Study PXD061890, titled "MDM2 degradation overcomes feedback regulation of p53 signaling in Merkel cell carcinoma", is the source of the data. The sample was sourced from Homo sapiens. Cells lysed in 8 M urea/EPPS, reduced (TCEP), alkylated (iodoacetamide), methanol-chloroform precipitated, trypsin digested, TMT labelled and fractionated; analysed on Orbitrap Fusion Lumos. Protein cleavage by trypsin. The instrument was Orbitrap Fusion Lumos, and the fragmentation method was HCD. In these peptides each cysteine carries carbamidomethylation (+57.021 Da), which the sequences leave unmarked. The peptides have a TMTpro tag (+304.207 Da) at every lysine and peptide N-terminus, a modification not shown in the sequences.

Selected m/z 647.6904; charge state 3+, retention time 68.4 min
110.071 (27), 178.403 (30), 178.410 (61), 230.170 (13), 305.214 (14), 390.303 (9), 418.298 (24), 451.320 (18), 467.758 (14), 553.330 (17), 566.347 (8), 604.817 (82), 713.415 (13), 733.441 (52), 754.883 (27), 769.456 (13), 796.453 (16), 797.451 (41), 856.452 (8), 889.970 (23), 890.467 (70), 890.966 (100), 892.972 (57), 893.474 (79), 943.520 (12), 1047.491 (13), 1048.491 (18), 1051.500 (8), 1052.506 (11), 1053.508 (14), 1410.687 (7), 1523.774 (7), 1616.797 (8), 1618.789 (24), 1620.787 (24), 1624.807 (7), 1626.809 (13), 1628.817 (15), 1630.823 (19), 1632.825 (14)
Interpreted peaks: nothing assigned
Sequences that fit: no reliable match
Precursor neutral mass: 1940.049 Da